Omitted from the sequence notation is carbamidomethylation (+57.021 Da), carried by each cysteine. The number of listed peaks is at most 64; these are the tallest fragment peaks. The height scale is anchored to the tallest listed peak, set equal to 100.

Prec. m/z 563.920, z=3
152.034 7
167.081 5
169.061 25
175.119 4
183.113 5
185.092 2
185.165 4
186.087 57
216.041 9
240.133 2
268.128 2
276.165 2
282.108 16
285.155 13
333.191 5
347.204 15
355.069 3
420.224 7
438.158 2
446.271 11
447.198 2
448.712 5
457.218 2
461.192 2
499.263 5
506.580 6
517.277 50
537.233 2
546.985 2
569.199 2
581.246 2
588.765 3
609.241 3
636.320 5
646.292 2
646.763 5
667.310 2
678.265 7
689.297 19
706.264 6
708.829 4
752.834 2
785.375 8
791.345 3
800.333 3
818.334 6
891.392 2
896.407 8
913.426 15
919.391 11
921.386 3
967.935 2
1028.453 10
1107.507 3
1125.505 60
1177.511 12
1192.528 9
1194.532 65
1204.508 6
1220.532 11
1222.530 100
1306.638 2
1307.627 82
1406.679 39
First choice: GQVIS(+79.97)PDQMHPSWK
Reliability: very strong, 99%
Mods: phosphorylation on S5
Formula: C71H109N20O24PS
Theoretical neutral mass: 1688.7382 Da
Share of listed intensity explained: 61%
Backbone bonds with an ion: 10 of 13
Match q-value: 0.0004
Protein match: Protein FAM91A1-like (LOC113091838, A0A6P6NWY8)
Protein positions: 299-312
Measured neutral mass: 1688.738 Da
Order not shown by the fragments: G1-Q2, M9-H10, W13-K14
Identified fragments: 167.081 = internal PS-18, 169.061 = b2-17, 185.092 = internal PS, 186.087 = b2, 268.128 = b3-17, 285.155 = b3, 333.191 = y2, 420.224 = y3, 448.712 = y7-17^2, 457.218 = y7^2, 499.263 = y4-18, 517.277 = y4, 609.241 = internal PDQMH, 636.320 = y5-18, 646.763 = y10^2, 752.834 = y12^2, 785.375 = y6, 896.407 = y7-17, 913.426 = y7, 1028.453 = y8, 1107.507 = y9-18, 1125.505 = y9, 1194.532 = y10-98, 1307.627 = y11-98, 1406.679 = y12-98

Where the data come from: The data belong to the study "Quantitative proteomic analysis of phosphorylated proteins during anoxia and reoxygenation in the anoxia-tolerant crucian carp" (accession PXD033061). The sample derives from Carassius carassius. Sample conditions: material: brain; extract: phosphopeptides (TiO2 enrichment). The proteins underwent trypsin digestion. The instrument was Q Exactive.